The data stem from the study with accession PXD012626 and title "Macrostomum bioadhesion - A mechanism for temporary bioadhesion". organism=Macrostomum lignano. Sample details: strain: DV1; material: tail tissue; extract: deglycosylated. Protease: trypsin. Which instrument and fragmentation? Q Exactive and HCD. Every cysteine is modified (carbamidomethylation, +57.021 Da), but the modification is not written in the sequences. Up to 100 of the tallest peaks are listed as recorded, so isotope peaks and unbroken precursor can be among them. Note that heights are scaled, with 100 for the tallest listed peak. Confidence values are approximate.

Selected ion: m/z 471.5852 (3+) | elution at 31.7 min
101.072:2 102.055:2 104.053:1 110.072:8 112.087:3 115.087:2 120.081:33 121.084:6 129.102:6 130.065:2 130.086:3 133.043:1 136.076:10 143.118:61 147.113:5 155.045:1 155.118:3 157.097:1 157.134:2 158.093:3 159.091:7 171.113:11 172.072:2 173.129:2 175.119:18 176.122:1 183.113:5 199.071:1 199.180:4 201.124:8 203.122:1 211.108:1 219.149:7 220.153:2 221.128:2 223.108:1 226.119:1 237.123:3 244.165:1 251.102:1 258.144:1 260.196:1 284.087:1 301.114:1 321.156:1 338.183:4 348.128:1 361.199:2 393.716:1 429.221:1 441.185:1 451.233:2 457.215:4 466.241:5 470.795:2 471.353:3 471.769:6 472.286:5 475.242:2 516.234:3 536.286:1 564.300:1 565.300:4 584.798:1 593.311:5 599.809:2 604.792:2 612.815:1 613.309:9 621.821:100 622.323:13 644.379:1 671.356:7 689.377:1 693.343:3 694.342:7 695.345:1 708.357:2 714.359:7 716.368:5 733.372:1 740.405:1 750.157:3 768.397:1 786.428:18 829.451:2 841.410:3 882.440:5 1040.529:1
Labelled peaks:
Imm-E	102.055
Imm-R-NH3	112.087
int(VG-CO)	129.102
a2	143.118
int(VG)	157.097
y1-NH3	158.093
Imm-W	159.091
b2	171.113
int(GN)	172.072
y1	175.119
y1 M+1	176.122
int(GNE)	301.114
y2	361.199
y6^2	393.716
int(GNER)	457.215
y3	475.242
y8^2	536.286
y9-NH3^2	584.798
y9^2	593.311
y10-H2O^2	612.815
y10-NH3^2	613.309
y10^2	621.821
y10^2 M+1	622.323
y11^2	671.356
y5	689.377
y6	786.428
Suggested sequence: AVGNERPTINWR
Confidence in the match: 99%
Modified residues: none; Elemental formula: C61H97N21O18; Calculated mass: 1411.7320 Da; Precursor mass error: +1.2 ppm; Intensity explained: 57%; Backbone bonds with an ion: 9 of 11; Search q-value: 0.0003